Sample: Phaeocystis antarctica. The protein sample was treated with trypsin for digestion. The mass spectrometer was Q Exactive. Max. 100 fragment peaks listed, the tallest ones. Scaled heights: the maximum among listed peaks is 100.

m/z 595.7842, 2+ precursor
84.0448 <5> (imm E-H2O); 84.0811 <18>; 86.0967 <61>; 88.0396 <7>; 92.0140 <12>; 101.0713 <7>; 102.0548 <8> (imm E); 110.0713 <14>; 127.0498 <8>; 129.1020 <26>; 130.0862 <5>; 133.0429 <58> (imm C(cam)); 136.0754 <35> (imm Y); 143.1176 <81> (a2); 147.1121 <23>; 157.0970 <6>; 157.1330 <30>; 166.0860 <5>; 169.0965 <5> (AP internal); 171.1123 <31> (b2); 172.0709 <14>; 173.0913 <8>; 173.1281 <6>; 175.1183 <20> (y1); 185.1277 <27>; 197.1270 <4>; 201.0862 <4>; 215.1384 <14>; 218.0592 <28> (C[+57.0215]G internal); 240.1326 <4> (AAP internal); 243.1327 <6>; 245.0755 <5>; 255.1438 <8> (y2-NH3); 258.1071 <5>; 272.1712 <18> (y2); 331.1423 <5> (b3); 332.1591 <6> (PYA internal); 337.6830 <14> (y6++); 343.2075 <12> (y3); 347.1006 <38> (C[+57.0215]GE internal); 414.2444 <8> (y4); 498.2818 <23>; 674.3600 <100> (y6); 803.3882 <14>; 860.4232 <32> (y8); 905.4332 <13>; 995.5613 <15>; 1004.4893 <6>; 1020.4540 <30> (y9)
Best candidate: AVC[+57.0215]GEPYAAPR
Confidence in the match: 99%
Modified residues: carbamidomethylation on C3
Monoisotopic mass: 1189.5550 Da
Error: -1.0 ppm
Bond coverage: 7 of 10
Protein: DUF7788 domain-containing protein (PANT1444_LOCUS3489, A0A7S0E7H7)
Protein positions: 162-172
Taxon: Phaeocystis antarctica
Precursor neutral mass: 1189.554 Da
Residues the ladder does not order: A1-V2, G4-E5, P6-Y7